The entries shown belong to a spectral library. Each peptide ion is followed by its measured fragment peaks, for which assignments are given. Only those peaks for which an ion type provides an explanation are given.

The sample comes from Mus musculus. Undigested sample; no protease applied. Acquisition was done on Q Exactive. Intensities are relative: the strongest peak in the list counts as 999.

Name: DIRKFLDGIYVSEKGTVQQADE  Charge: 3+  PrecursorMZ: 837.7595
BEGIN PEAKS
- [101.0696,180] immonium Q
- [102.0551,112] immonium E
- [120.0807,653] immonium F
- [130.0496,70] y1-H2O
- [136.0753,293] immonium Y
- [148.0602,258] y1
- [187.0710,112] internal AD
- [201.1227,152] a2
- [245.0758,134] y2-H2O
- [263.0863,298] y2
- [334.1229,81] y3
- [444.1677,75] y4-H2O
- [462.1805,115] y4
- [572.2277,74] y5-H2O
- [602.3236,85] b10-H2O^2
- [824.4301,68] b14-NH3^2
- [832.9497,76] b14^2
- [888.4867,358] b7
- [903.4683,71] b16-NH3^2
- [958.4434,91] y9-NH3
- [961.5207,100] b17^2
- [975.4649,73] y9
- [1030.6034,350] a9
- [1058.6057,320] b9
- [1125.1050,86] b20^2
- [1191.5505,229] y11
- [1193.6677,389] a10
- [1221.6399,370] b10
- [1290.6398,74] y12
- [1292.7263,202] a11
- [1320.7308,305] b11
- [1904.0068,184] b17-H2O
- [1922.0336,557] b17
- [2050.0845,999] b18
- [2160.1252,88] b19-H2O
- [2178.1367,426] b19
- [2249.1606,164] b20
END PEAKS
Confidence in the match: firm

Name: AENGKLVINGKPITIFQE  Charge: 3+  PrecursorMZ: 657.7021
BEGIN PEAKS
- [120.0805,999] immonium F
- [130.0498,60] y1-H2O
- [148.0599,166] y1
- [173.0918,76] a2
- [201.0865,73] b2
- [258.1076,179] y2-H2O
- [259.0902,123] y2-NH3
- [294.1804,79] internal PIT-H2O
- [312.1902,64] internal PIT
- [406.1597,82] y3-NH3
- [423.1853,34] y3
- [425.2721,33] internal PITI
- [500.2455,47] b5
- [595.3222,32] b6-H2O
- [613.3291,91] b6
- [695.3768,36] b7-NH3
- [712.3970,155] b7
- [718.4088,62] b14^2
- [825.4808,137] b8
- [939.5258,30] b9
- [1417.8167,76] b14-H2O
- [1520.9053,89] a15
- [1530.8907,77] b15-H2O
- [1548.8987,177] b15
END PEAKS
Confidence in the match: firm